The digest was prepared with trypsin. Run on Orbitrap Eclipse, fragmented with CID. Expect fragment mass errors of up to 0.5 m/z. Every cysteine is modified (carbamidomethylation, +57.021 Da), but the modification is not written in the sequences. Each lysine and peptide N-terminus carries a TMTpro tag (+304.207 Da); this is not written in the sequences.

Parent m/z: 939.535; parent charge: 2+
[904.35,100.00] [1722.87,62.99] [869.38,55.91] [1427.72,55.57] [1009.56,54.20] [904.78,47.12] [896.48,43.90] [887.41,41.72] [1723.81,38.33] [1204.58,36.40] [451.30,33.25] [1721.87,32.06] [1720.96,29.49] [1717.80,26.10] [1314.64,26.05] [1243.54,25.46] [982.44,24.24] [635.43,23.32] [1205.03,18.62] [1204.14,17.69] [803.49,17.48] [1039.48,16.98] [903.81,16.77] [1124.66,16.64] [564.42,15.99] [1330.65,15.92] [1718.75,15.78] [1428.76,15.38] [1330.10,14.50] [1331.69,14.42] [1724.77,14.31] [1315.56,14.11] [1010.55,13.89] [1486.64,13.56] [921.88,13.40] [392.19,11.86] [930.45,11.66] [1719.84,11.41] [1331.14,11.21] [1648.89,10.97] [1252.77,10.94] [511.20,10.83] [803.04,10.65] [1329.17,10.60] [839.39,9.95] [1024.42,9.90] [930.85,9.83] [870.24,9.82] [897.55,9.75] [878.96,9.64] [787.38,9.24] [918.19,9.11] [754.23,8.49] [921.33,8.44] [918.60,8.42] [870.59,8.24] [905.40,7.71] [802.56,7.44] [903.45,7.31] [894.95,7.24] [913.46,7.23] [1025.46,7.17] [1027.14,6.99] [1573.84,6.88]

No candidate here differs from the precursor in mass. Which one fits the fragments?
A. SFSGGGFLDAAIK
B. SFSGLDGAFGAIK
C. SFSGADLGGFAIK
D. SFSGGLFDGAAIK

Answer: C
Match counts for b and y ions: 9 for A, 11 for B, 17 for C and 11 for D.

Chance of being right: 0.99
What each peak is: b1 = 392.19; y1 = 451.30; a2 = 511.20; y2 = 564.42; y3 = 635.43; b5 = 754.23; y5 = 839.39; b6 = 869.38; b6 iso1 = 870.24; y6 = 896.48; y6 iso1 = 897.55; p-H2O^2 = 930.45; b7 = 982.44; y7 = 1009.56; y7 iso1 = 1010.55; b8 = 1039.48; y8 = 1124.66; b10 = 1243.54; y10 = 1252.77; b11 = 1314.64; b11 iso1 = 1315.56; b12 = 1427.72; b12 iso1 = 1428.76